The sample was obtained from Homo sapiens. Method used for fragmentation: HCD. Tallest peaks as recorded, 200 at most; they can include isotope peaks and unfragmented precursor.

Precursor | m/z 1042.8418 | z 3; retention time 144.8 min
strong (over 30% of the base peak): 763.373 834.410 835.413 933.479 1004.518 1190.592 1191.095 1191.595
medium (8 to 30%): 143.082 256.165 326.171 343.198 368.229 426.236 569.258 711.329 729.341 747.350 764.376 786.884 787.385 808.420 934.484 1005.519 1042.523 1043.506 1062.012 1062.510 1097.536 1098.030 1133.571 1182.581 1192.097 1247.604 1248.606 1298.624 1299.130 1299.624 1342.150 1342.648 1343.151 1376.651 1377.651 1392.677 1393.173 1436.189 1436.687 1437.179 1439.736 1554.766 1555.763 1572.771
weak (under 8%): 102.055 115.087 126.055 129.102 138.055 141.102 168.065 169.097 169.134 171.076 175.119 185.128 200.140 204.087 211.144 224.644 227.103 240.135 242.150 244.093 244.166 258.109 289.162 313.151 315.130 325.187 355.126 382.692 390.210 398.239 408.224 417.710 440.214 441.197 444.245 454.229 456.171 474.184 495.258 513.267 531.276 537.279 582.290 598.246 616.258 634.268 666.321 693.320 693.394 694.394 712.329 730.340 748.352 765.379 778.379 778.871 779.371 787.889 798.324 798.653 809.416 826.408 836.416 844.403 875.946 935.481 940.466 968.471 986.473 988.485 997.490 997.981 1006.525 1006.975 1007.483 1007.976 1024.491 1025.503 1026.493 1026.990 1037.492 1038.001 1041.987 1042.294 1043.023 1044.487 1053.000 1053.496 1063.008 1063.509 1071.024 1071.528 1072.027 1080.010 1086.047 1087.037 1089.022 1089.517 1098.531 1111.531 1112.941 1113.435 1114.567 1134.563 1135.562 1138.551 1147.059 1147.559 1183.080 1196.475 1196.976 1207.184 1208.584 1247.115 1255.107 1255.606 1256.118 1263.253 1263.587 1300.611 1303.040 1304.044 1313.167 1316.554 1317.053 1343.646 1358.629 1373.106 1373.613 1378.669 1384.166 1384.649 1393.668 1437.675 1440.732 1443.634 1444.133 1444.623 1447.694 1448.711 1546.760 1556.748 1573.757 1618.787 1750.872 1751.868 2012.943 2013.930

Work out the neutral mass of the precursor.
Mass (neutral) 3125.504 Da, computed as (m/z − 1.00728) × 3.

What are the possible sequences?
AALSTSSEPAAKPEVDPVENEAVAPEFTNR (99%)

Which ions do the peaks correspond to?
m/z 175.119: y1
m/z 289.162: y2
m/z 390.210: y3
m/z 537.279: y4
m/z 666.321: y5
m/z 763.373: y6
m/z 834.410: y7
m/z 417.710: y7 2+
m/z 933.479: y8
m/z 1004.518: y9
m/z 1133.571: y10
m/z 1247.604: y11
m/z 1376.651: y12
m/z 1572.771: y14
m/z 786.884: y14 2+
m/z 2012.943: y18
m/z 1006.975: y18 2+
m/z 1071.024: y19 2+
m/z 1190.592: y22 2+
m/z 1255.107: y23 2+
m/z 1298.624: y24 2+
m/z 1342.150: y25 2+
m/z 1392.677: y26 2+
m/z 1436.189: y27 2+
m/z 143.082: b2
m/z 256.165: b3
m/z 343.198: b4
m/z 444.245: b5
m/z 531.276: b6
m/z 747.350: b8
m/z 844.403: b9
m/z 986.473: b11
m/z 1114.567: b12
m/z 1439.736: b15
m/z 1554.766: b16
m/z 826.408: b17 2+
m/z 1750.872: b18
m/z 875.946: b18 2+
m/z 940.466: b19 2+
m/z 997.490: b20 2+
m/z 1062.012: b21 2+
m/z 1097.536: b22 2+
m/z 1147.059: b23 2+
m/z 1182.581: b24 2+
m/z 1358.629: y12-H2O
m/z 778.379: y14-NH3 2+
m/z 997.981: y18-H2O 2+
m/z 1384.166: y26-NH3 2+
m/z 325.187: b4-H2O
m/z 426.236: b5-H2O
m/z 513.267: b6-H2O
m/z 729.341: b8-H2O
m/z 968.471: b11-H2O
m/z 988.485: b20-H2O 2+
m/z 1053.000: b21-H2O 2+
m/z 1089.022: b22-NH3 2+
m/z 1138.551: b23-NH3 2+
m/z 115.087: a2
m/z 141.102: int. PA-CO
m/z 169.097: int. PA
m/z 185.128: int. AL
m/z 200.140: int. AK
m/z 227.103: int. EP
m/z 240.135: int. PAA
m/z 242.150: int. AVA
m/z 244.093: int. EN
m/z 315.130: int. NEA
m/z 326.171: int. PEV
m/z 368.229: int. PAAK
m/z 440.214: int. PVEN
m/z 441.197: int. PEVD
m/z 569.258: int. PVENE
m/z 102.055: imm E
m/z 730.340: b8-H2O isotope
m/z 748.352: b8 isotope
m/z 764.376: y6 isotope
m/z 765.379: y6 2nd isotope
m/z 787.385: y14 2+ isotope
m/z 787.889: y14 2+ 2nd isotope
m/z 835.413: y7 isotope
m/z 836.416: y7 2nd isotope
m/z 934.484: y8 isotope
m/z 935.481: y8 2nd isotope
m/z 1005.519: y9 isotope
m/z 1006.525: y9 2nd isotope
m/z 1007.483: y18 2+ isotope
m/z 1007.976: y18 2+ 2nd isotope
m/z 1053.496: b21-H2O 2+ isotope
m/z 1062.510: b21 2+ isotope
m/z 1063.008: b21 2+ 2nd isotope
m/z 1063.509: b21 2+ 3rd isotope
m/z 1089.517: b22-NH3 2+ isotope
m/z 1098.030: b22 2+ isotope
m/z 1098.531: b22 2+ 2nd isotope
m/z 1147.559: b23 2+ isotope
m/z 1183.080: b24 2+ isotope
m/z 1191.095: y22 2+ isotope
m/z 1191.595: y22 2+ 2nd isotope
m/z 1192.097: y22 2+ 3rd isotope
m/z 1248.606: y11 isotope
m/z 1255.606: y23 2+ isotope
m/z 1256.118: y23 2+ 2nd isotope
m/z 1299.130: y24 2+ isotope
m/z 1299.624: y24 2+ 2nd isotope
m/z 1342.648: y25 2+ isotope
m/z 1343.151: y25 2+ 2nd isotope
m/z 1343.646: y25 2+ 3rd isotope
m/z 1377.651: y12 isotope
m/z 1393.173: y26 2+ isotope
m/z 1393.668: y26 2+ 2nd isotope
m/z 1436.687: y27 2+ isotope
m/z 1437.179: y27 2+ 2nd isotope
m/z 1437.675: y27 2+ 3rd isotope
m/z 1440.732: b15 isotope
m/z 1555.763: b16 isotope
m/z 1751.868: b18 isotope
m/z 2013.930: y18 isotope

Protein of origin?
Large ribosomal subunit protein uL18m (MRPL18, Q9H0U6), residues 22 to 51.

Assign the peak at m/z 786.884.
The ion y14 2+ gives the peak at m/z 786.884; it corresponds to the last 14 residues (PVENEAVAPEFTNR), charge 2+.

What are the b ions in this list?
b2, b3, b4, b5, b6, b8, b9, b11, b12, b15, b16, b17, b18, b19, b20, b21, b22, b23 and b24.